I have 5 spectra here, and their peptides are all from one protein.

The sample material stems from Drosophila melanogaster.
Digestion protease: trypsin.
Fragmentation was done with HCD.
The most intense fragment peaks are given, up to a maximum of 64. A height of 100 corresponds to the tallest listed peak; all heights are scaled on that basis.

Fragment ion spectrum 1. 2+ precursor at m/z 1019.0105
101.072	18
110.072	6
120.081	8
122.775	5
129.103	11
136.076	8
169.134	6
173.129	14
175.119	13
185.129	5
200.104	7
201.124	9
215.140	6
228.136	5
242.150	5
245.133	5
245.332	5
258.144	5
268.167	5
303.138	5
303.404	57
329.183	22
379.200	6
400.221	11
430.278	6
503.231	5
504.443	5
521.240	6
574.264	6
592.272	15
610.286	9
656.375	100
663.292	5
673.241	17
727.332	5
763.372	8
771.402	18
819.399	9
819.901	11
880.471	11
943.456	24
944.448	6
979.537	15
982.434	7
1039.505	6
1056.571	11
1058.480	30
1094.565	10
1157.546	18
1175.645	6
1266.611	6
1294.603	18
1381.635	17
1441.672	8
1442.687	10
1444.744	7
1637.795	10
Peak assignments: 101.072 -> immonium Q, 110.072 -> immonium H, 120.081 -> immonium F, 173.129 -> a2, 175.119 -> y1, 185.129 -> int. AL, 200.104 -> int. QA, 201.124 -> b2, 242.150 -> int. IQ, 268.167 -> int. APV, 329.183 -> b3, 400.221 -> b4, 430.278 -> y4, 656.375 -> y6, 771.402 -> y7, 819.399 -> y15^2+, 819.901 -> y15^2+ M+1, 880.471 -> b8, 943.456 -> y9, 979.537 -> b9, 1058.480 -> y10, 1094.565 -> b10, 1157.546 -> y11, 1266.611 -> b12, 1294.603 -> y12, 1381.635 -> b13, 1441.672 -> y13, 1442.687 -> y13 M+1, 1637.795 -> y15
Matches:
1. SIQAPVFHVN[+0.9840]GDDPEALAR (confidence 99%)

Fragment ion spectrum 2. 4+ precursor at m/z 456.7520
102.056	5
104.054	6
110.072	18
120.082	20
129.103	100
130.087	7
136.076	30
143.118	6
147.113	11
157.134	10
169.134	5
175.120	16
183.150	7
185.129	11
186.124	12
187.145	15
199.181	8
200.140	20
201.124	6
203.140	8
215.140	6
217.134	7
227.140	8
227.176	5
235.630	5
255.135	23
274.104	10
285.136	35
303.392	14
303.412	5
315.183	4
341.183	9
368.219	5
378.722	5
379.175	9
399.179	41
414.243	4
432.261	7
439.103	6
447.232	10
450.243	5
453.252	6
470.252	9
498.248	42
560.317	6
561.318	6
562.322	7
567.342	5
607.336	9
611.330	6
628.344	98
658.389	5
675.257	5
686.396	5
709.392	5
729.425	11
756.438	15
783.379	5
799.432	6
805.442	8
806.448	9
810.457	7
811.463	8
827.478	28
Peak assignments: 102.056 -> immonium E, 110.072 -> immonium H, 120.082 -> immonium F, 157.134 -> int. IA-28, 175.120 -> y1, 185.129 -> int. IA, 187.145 -> int. TI-28, 200.140 -> int. AK, 215.140 -> int. TI, 274.104 -> int. GDT, 285.136 -> b2, 378.722 -> y6^2+, 399.179 -> b3, 414.243 -> y7^2+, 470.252 -> a4, 498.248 -> b4, 607.336 -> y11^2+, 611.330 -> b5, 628.344 -> y5, 756.438 -> y6, 783.379 -> b7, 810.457 -> y7-17, 827.478 -> y7
Matches:
1. FHNVLGDTIAKPEQVR (confidence 99%)

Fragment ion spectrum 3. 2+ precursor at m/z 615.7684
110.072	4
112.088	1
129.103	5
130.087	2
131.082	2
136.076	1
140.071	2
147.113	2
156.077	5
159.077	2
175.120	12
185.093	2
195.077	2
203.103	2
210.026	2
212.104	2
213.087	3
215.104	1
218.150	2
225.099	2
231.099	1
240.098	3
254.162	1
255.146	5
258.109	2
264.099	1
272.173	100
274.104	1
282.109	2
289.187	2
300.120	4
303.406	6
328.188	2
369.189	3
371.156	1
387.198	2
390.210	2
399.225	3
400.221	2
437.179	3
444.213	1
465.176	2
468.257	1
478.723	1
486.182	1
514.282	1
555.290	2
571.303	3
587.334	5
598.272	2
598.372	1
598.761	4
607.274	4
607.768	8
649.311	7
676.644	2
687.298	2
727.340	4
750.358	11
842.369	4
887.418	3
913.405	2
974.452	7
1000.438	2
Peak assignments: 110.072 -> immonium H, 156.077 -> y1, 203.103 -> a2, 213.087 -> b2-18, 231.099 -> b2, 255.146 -> y2, 300.120 -> b3-18, 369.189 -> y3, 371.156 -> b4-18, 468.257 -> y4, 486.182 -> b5-18, 555.290 -> y5, 727.340 -> y7, 842.369 -> y8, 913.405 -> y9, 1000.438 -> y10
Matches:
1. ETSADGDSVNVH (confidence 99%)

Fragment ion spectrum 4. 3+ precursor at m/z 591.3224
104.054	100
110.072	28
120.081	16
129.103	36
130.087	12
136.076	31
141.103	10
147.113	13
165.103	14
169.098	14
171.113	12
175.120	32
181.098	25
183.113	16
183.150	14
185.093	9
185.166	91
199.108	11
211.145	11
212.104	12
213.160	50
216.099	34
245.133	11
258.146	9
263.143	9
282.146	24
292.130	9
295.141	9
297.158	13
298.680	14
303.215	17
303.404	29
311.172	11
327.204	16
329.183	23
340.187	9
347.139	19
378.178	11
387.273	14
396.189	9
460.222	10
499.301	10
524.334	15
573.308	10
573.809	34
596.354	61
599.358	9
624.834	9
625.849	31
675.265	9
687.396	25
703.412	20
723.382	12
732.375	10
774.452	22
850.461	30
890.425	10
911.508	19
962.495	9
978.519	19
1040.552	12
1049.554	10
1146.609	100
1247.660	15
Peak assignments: 110.072 -> immonium H, 136.076 -> immonium Y, 175.120 -> y1, 185.166 -> a2, 213.160 -> b2, 297.158 -> int. PAQ, 311.172 -> int. VNP, 327.204 -> b3, 387.273 -> y3, 460.222 -> int. PAQY, 524.334 -> y4, 573.809 -> y9^2+, 687.396 -> y5, 723.382 -> y12^2+, 850.461 -> y6, 978.519 -> y7, 1049.554 -> y8, 1146.609 -> y9, 1247.660 -> y10
Matches:
1. IVNPTTPAQYYHVLR (confidence 99%)

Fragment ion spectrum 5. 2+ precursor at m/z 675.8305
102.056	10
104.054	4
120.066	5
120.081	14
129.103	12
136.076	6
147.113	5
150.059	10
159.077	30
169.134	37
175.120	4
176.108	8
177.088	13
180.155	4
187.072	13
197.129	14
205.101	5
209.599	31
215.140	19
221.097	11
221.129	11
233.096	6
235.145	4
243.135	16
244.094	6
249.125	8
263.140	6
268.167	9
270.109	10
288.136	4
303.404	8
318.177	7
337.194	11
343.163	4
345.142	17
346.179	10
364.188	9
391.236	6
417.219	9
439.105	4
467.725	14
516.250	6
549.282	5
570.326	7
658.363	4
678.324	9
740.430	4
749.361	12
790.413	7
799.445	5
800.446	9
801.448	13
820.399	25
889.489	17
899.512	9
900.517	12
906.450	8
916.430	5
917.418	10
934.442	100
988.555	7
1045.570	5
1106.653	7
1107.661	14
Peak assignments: 102.056 -> immonium E, 104.054 -> immonium M, 150.059 -> y1, 221.097 -> y2, 268.167 -> int. PVA, 417.219 -> y4, 467.725 -> b9^2+, 516.250 -> b10^2+, 549.282 -> b5, 678.324 -> b6, 749.361 -> b7, 820.399 -> b8, 906.450 -> a9, 916.430 -> b9-18, 917.418 -> b9-17, 934.442 -> b9
Matches:
1. NPSHLEAANPVAM (confidence 99%)

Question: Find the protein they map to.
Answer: Probable 2-oxoadipate dehydrogenase complex component E1 homolog (Oadh, Q9VA02).

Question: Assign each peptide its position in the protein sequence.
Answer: NPSHLEAANPVAM (287-299), SIQAPVFHVNGDDPEALAR (389-407), ETSADGDSVNVH (725-736), IVNPTTPAQYYHVLR (737-751), FHNVLGDTIAKPEQVR (789-804).

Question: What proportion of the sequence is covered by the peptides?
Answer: Coverage: 75 of 919 residues, 8%.